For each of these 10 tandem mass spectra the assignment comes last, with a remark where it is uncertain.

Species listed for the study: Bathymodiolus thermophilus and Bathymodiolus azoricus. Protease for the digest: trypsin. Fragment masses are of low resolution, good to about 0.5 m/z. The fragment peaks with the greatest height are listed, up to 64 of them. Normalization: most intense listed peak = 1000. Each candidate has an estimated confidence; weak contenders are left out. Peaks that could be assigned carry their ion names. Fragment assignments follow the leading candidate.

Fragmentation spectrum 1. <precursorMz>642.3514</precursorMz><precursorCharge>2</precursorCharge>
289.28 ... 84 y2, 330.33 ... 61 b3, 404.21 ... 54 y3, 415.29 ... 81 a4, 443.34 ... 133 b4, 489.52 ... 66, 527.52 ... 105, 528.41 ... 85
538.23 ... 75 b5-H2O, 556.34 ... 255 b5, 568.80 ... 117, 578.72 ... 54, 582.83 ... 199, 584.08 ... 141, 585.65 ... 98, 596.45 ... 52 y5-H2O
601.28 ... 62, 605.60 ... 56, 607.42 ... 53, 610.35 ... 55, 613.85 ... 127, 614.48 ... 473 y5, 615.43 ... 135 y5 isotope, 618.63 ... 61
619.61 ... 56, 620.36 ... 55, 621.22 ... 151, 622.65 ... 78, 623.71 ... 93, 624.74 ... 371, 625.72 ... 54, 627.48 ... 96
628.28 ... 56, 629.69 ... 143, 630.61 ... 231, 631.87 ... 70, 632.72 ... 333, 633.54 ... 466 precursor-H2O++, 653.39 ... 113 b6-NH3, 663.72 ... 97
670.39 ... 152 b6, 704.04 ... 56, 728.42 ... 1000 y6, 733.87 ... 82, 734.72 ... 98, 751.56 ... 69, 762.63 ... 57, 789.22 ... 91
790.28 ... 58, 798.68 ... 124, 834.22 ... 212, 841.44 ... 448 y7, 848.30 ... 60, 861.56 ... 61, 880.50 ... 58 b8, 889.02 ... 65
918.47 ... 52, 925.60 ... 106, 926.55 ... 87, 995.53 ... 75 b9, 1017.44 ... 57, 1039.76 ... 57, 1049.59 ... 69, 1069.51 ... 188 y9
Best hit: ITDILNPLDNR 99%
Share of listed intensity explained: 46%
Backbone bonds with an ion: 7 of 10
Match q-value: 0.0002

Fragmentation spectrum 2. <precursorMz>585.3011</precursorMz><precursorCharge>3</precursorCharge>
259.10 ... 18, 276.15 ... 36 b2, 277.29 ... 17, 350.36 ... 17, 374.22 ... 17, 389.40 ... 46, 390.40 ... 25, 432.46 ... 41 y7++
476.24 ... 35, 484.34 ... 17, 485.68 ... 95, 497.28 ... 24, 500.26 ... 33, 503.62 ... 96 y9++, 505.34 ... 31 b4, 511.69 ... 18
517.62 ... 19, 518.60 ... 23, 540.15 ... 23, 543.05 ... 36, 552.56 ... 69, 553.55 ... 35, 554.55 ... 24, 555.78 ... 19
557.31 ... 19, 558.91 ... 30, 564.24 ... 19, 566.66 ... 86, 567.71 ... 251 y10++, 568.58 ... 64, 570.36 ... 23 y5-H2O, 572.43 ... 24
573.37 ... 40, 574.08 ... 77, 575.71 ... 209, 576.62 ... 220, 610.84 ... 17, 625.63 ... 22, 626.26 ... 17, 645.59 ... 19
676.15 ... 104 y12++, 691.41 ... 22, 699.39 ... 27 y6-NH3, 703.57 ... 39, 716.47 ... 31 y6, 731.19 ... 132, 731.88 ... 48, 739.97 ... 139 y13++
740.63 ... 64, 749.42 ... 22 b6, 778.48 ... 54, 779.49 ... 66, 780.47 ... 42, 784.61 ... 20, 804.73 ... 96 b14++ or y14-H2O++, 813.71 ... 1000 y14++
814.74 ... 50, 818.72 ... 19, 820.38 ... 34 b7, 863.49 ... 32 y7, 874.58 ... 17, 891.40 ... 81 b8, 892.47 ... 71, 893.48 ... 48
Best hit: KFQTDEAAFQAQNKK 99%
Share of listed intensity explained: 49%
Backbone bonds with an ion: 9 of 14
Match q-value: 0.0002

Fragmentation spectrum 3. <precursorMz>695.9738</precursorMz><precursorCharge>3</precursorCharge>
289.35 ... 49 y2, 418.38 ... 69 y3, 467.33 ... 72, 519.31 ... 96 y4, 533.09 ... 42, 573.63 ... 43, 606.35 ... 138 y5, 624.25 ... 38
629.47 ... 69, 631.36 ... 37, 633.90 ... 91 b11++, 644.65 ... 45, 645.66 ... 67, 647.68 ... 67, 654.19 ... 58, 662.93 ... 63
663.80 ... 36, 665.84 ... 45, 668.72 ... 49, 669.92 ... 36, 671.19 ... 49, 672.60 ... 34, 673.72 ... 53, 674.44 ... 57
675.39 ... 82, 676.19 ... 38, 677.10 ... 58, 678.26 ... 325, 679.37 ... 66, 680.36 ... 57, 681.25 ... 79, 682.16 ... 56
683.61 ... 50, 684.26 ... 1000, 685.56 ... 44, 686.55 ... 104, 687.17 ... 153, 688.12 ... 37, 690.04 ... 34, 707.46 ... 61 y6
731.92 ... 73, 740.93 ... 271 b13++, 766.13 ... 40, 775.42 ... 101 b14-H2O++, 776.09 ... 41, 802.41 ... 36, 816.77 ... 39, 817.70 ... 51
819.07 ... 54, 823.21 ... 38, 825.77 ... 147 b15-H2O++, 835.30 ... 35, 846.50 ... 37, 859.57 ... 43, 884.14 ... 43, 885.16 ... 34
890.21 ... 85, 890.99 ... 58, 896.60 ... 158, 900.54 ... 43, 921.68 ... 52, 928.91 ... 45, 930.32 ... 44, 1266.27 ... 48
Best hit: ASENMM[Oxidation]QLSEELTSTENR 75% / ASENM[Oxidation]MQLSEELTSTENR 15%
The peaks do not settle the modification site.

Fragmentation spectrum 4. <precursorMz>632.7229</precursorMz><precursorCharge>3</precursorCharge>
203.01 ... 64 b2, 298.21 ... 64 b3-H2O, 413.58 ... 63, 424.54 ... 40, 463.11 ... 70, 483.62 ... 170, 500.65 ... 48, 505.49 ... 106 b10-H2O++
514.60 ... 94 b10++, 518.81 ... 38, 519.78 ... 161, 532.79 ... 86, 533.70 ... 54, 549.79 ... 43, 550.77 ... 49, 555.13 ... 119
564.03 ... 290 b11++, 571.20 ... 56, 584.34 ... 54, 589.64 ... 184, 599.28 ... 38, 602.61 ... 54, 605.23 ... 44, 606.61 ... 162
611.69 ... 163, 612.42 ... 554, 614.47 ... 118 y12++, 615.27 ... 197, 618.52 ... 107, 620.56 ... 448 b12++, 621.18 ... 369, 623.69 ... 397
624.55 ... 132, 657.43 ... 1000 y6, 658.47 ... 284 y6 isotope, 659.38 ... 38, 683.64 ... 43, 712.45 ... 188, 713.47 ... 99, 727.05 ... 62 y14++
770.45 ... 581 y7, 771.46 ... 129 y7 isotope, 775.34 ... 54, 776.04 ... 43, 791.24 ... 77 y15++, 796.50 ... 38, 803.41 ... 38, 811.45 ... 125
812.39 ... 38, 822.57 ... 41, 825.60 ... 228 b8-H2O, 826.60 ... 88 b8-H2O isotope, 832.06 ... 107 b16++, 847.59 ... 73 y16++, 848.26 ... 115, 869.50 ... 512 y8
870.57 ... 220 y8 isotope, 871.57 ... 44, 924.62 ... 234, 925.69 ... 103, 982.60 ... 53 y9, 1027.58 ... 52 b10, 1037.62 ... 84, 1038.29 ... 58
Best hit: TTLKKPSSAIVLPNVISK 99%
Share of listed intensity explained: 49%
Backbone bonds with an ion: 9 of 17
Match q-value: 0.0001

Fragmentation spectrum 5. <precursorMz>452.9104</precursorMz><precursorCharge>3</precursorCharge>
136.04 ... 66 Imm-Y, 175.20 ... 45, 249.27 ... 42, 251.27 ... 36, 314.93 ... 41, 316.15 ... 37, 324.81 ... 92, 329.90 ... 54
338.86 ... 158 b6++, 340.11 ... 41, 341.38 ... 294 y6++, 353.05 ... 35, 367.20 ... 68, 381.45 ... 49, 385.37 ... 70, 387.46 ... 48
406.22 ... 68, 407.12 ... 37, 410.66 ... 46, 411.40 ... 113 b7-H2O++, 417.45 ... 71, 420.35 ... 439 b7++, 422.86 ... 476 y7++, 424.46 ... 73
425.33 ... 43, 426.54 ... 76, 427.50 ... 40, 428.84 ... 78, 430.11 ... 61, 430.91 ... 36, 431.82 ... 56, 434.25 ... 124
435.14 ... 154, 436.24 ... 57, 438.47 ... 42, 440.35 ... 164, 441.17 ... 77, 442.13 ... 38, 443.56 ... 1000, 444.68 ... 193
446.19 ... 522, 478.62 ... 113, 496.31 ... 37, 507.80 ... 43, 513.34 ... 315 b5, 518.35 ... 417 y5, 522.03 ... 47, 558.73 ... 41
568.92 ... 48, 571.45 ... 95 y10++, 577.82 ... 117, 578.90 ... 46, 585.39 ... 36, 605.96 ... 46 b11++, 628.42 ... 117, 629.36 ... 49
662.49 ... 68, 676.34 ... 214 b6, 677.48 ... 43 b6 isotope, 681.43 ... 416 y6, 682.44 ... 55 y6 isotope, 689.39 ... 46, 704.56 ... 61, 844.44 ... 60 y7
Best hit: SKPTVYYGNTVK 90%
Share of listed intensity explained: 41%
Backbone bonds with an ion: 5 of 11
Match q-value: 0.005

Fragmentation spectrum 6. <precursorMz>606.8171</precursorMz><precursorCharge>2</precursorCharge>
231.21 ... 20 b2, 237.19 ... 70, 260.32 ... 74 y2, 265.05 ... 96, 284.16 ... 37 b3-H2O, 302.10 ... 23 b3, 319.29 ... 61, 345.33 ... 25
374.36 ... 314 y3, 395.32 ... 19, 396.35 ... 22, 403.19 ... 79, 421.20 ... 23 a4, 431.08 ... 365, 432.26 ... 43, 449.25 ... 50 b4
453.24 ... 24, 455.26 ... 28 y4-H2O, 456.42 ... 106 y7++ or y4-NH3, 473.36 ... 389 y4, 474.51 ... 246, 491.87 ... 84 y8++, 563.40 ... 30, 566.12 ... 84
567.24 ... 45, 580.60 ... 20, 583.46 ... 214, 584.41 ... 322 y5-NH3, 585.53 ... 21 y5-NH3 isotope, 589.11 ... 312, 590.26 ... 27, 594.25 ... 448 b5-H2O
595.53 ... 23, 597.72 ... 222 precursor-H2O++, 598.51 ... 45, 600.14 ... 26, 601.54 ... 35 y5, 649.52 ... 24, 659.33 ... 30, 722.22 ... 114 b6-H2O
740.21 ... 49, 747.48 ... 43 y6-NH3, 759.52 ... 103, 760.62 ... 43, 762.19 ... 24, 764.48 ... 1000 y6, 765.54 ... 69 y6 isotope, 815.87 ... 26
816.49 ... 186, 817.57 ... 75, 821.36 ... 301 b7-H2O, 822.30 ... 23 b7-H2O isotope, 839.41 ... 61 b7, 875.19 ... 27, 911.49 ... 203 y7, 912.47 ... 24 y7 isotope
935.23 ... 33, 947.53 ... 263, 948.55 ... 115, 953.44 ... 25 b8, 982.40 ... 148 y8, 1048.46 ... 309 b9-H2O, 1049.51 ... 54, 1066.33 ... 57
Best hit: ETAFYQVNIK 99%
Share of listed intensity explained: 60%
Backbone bonds with an ion: 7 of 9
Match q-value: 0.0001

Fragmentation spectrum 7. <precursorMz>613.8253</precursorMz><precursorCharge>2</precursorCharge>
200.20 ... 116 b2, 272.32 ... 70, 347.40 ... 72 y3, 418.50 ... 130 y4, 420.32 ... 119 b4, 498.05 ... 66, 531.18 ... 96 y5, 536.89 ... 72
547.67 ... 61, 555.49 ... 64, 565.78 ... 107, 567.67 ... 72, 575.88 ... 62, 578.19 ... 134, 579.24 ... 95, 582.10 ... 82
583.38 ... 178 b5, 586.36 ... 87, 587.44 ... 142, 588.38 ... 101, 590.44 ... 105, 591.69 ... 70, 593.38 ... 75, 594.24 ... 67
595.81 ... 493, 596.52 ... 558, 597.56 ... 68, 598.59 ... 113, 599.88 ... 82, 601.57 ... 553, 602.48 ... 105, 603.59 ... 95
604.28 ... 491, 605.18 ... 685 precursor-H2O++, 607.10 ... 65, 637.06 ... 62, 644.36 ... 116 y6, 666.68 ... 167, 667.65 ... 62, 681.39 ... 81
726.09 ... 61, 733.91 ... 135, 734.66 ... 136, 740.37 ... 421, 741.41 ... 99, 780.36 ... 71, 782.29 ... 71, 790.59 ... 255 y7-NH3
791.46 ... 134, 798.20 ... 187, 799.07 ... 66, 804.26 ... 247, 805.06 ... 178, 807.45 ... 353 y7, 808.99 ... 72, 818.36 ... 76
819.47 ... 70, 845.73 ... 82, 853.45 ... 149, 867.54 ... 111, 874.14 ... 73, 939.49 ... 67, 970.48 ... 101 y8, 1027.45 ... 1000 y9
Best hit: AQGYYLLAAEK 99%
Share of listed intensity explained: 31%
Backbone bonds with an ion: 7 of 10
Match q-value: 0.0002

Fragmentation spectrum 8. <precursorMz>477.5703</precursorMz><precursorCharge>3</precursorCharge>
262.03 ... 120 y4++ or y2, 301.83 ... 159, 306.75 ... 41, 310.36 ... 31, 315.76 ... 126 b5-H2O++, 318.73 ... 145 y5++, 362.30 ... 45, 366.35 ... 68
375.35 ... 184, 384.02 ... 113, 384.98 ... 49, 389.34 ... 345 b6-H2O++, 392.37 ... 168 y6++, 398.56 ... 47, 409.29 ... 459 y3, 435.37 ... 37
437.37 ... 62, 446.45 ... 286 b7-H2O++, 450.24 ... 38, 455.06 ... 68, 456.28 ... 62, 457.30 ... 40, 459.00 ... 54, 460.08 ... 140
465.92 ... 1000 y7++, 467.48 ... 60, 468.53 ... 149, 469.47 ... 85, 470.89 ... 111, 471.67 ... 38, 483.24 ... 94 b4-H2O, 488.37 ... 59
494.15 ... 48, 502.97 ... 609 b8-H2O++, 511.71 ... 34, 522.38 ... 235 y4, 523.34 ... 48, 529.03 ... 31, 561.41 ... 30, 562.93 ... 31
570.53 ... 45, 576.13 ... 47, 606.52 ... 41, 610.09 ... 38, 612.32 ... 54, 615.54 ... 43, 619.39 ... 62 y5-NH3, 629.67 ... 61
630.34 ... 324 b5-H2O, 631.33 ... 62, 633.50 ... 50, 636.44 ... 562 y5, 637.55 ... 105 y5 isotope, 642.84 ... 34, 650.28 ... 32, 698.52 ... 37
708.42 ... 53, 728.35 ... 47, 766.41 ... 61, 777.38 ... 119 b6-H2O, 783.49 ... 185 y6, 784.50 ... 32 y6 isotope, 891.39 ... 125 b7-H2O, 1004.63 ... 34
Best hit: EKQDFFNLFDK 99%
Share of listed intensity explained: 65%
Backbone bonds with an ion: 5 of 10
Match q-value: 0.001

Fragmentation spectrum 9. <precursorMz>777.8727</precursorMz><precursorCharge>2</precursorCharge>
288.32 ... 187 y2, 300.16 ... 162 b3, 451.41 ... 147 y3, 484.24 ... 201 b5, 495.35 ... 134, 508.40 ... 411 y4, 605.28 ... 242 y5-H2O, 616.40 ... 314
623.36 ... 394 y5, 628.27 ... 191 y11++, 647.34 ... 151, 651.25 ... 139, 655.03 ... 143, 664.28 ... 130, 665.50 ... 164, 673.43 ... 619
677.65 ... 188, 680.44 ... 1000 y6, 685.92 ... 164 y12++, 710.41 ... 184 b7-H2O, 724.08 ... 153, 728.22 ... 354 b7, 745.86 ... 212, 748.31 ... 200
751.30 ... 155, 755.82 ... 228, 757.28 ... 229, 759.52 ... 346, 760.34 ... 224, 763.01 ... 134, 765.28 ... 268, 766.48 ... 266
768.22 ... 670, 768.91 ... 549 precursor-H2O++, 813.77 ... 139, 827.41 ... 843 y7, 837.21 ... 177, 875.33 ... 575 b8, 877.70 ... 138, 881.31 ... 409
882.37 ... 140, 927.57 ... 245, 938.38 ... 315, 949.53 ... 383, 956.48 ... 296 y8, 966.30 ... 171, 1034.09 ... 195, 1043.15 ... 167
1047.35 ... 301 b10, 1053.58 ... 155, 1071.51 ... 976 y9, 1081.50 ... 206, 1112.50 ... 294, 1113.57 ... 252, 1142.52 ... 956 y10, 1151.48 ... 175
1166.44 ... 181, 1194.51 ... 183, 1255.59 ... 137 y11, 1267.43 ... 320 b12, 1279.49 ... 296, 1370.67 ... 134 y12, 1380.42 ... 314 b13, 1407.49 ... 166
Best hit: LADIADEFGDGYIR 99%
Share of listed intensity explained: 49%
Backbone bonds with an ion: 12 of 13
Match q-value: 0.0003

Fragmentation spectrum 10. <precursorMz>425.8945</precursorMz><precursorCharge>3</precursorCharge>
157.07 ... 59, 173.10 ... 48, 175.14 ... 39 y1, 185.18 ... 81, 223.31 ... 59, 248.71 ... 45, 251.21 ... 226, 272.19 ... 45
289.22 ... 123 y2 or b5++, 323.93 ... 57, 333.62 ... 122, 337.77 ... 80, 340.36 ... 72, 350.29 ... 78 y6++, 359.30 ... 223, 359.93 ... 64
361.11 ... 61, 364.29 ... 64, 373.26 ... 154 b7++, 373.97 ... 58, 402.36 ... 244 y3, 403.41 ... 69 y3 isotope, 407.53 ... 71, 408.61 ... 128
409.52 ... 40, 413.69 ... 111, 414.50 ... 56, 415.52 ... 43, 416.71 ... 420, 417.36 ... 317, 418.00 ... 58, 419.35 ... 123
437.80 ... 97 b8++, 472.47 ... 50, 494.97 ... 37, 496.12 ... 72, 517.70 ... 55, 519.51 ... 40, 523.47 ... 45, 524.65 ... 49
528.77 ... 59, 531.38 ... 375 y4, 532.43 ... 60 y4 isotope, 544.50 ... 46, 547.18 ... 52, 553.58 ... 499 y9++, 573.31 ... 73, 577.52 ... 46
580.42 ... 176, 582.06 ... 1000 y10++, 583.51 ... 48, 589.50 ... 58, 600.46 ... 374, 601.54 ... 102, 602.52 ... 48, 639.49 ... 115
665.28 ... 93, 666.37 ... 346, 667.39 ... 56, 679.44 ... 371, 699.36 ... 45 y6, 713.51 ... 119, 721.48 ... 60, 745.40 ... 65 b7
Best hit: LGDKYPAELNR 99%
Share of listed intensity explained: 35%
Backbone bonds with an ion: 6 of 10
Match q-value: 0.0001